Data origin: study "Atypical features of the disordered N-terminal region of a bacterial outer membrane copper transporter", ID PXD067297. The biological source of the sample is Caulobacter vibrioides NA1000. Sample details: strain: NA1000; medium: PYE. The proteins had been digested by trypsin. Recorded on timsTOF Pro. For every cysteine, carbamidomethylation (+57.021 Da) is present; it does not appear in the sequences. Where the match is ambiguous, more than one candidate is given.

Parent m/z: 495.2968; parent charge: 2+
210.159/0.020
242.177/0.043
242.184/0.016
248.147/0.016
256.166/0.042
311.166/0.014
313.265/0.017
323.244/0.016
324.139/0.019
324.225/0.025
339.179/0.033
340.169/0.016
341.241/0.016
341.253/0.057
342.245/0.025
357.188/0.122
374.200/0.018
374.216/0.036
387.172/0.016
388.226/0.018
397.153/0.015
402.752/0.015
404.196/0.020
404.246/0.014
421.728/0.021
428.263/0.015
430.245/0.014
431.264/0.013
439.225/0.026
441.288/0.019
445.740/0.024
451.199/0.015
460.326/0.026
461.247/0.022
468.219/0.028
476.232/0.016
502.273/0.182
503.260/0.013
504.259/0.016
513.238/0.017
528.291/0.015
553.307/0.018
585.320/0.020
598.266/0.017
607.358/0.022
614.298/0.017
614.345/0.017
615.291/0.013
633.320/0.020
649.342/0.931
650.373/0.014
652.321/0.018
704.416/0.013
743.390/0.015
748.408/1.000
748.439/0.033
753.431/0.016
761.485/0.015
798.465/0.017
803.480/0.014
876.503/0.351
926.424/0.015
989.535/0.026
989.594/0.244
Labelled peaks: 374.22 (y_3+); 502.27 (y_4+); 649.34 (y_5+); 748.41 (y_6+); 876.50 (y_7+); 242.18 (b_2+); 341.25 (b_3+); 357.19 (y_3-NH3+); 430.25 (y_7-NH3++); 323.24 (b_3-H2O+); 324.23 (b_3-NH3+); 313.27 (a_3+); 503.26 (internal VFQQ)
Best hit: LKVFQQAR, 0.99
Precursor error: -2.8 ppm | Explained intensity: 70% | Bonds covered: 5 of 7 | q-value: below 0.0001 | From protein: UDP-N-acetylglucosamine--N-acetylmuramyl-(pentapeptide) pyrophosphoryl-undecaprenol N-acetylglucosamine transferase (murG, B8H091) | Protein positions: 217-224 | Protein's organism: Caulobacter vibrioides